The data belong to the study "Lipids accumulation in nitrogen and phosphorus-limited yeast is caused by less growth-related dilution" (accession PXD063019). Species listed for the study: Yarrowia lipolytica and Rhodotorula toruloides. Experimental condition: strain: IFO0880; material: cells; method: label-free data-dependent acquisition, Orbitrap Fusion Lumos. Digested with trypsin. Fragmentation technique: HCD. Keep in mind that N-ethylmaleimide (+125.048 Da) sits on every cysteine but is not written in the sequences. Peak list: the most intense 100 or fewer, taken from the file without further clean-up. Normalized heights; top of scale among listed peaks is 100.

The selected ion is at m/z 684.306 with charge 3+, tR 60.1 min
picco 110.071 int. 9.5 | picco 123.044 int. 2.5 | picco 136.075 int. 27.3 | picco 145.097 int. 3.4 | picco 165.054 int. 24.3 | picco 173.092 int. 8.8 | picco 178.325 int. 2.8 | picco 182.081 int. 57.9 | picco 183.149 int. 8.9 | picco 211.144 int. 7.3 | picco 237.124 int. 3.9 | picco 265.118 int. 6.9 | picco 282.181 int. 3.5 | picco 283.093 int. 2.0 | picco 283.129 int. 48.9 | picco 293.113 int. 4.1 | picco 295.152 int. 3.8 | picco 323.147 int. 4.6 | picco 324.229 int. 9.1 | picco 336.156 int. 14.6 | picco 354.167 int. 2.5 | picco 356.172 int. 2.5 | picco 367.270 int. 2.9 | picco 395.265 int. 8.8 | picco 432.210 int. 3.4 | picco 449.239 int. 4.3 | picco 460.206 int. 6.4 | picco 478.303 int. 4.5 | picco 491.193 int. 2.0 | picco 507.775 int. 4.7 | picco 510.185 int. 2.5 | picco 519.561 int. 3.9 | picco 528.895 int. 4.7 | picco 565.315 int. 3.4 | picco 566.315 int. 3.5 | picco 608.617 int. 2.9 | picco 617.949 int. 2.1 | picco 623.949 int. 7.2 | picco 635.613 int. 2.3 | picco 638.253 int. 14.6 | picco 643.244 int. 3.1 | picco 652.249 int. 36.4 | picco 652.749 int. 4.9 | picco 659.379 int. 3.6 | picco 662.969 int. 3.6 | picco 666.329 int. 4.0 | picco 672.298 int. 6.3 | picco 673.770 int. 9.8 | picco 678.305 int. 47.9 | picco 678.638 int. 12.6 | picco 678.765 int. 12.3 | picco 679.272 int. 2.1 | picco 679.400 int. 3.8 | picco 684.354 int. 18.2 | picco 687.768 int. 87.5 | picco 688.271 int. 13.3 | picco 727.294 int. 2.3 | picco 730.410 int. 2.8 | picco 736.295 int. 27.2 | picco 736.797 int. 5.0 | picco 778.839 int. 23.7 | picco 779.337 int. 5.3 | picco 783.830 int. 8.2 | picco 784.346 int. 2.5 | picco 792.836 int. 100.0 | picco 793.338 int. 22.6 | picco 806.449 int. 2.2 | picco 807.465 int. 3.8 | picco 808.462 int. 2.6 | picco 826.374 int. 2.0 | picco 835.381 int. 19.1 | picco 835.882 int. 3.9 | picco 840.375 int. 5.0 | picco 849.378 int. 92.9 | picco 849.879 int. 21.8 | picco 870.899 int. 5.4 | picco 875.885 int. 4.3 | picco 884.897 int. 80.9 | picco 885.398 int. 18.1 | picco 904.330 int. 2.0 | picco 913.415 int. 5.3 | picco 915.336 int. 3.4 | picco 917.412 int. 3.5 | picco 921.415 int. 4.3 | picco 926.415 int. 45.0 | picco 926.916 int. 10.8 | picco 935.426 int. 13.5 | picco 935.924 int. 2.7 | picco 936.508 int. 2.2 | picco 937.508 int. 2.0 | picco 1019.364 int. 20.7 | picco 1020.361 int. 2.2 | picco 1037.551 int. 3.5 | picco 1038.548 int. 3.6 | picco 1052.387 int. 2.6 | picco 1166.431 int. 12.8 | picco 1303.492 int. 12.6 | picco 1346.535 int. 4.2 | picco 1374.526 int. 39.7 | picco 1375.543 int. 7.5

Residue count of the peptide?
18 amino acid residues.

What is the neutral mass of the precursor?
A neutral mass of 2049.896 Da follows from (m/z − 1.00728) × 3.

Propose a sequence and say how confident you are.
AGGHHSCEDFHAPILATY
ID confidence: 99%
Also possible: none in contention

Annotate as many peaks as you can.
imm(H)	110.071
imm(Y)	136.075
int AT-CO	145.097
int AT	173.092
y1	182.081
int PI-CO	183.149
int PI	211.144
y2-H2O	265.118
int API	282.181
y2	283.129
a4	295.152
b4	323.147
int PIL	324.229
y3-H2O	336.156
y3	354.167
int FHA	356.172
int APIL	395.265
a5	432.210
y4-H2O	449.239
b5	460.206
y9-H2O²⁺	507.775
b9²⁺	510.185
b11-H2O²⁺	643.244
b11²⁺	652.249
b11²⁺ iso1	652.749
y6-H2O	659.379
prec-H2O³⁺	678.305
prec-H2O³⁺ iso1	678.638
b12-H2O²⁺	678.765
b12-H2O²⁺ iso1	679.272
b12²⁺	687.768
b12²⁺ iso1	688.271
b13-H2O²⁺	727.294
y7-H2O	730.410
b13²⁺	736.295
b13²⁺ iso1	736.797
b14-H2O²⁺	783.830
b14²⁺	792.836
b14²⁺ iso1	793.338
b15-H2O²⁺	840.375
b15²⁺	849.378
b15²⁺ iso1	849.879
b16-H2O²⁺	875.885
b16²⁺	884.897
b16²⁺ iso1	885.398
b8	904.330
b17-H2O²⁺	926.415
b17-H2O²⁺ iso1	926.916
b17²⁺	935.426
b17²⁺ iso1	935.924
b9	1019.364
b9 iso1	1020.361
b10	1166.431
b11	1303.492
a12	1346.535
b12	1374.526

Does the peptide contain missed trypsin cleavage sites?
The peptide contains none.